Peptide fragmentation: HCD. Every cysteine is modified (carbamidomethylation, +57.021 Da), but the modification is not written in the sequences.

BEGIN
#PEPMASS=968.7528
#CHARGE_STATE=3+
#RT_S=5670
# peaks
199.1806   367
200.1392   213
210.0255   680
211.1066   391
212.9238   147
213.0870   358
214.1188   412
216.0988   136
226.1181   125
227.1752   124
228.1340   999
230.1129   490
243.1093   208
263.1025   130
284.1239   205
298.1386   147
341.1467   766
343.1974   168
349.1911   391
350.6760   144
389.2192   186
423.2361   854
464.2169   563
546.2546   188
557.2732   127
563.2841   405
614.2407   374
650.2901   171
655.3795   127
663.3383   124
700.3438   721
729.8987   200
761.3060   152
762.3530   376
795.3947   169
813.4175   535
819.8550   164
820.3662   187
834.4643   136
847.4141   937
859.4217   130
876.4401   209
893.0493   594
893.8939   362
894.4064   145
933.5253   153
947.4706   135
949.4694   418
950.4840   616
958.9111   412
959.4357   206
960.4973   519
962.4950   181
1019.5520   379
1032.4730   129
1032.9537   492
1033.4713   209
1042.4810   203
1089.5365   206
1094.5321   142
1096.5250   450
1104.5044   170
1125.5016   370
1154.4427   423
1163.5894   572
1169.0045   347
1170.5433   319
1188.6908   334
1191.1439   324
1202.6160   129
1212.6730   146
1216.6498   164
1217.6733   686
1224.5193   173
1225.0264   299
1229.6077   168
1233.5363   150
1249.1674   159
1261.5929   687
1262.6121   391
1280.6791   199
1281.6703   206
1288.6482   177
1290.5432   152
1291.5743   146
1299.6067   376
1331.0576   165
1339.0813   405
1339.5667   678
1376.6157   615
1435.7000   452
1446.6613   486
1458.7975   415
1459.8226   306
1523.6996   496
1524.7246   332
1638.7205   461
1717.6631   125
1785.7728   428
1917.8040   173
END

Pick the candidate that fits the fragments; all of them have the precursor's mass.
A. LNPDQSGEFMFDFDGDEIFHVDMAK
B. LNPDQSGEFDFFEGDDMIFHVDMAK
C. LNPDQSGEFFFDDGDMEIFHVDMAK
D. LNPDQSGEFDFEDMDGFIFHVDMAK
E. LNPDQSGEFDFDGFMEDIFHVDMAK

Answer: A

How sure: 99%
Fragment assignments: 200.1392 (a2), 211.1066 (b2-NH3), 228.1340 (b2), 341.1467 (int. PDQ), 349.1911 (y3), 350.6760 (y6^2+), 464.2169 (y4), 546.2546 (y5-NH3), 563.2841 (y5), 614.2407 (int. PDQSGE), 700.3438 (y6), 762.3530 (y13^2+), 819.8550 (y14^2+), 847.4141 (y7), 893.0493 (y23^3+), 958.9111 (y16^2+), 960.4973 (y8), 1089.5365 (y9), 1125.5016 (y19^2+), 1169.0045 (y20^2+), 1224.5193 (y21-NH3^2+), 1225.0264 (y21-NH3^2+ 13C), 1261.5929 (y11), 1290.5432 (y22^2+), 1339.0813 (y23^2+), 1376.6157 (y12), 1523.6996 (y13), 1638.7205 (y14), 1785.7728 (y15)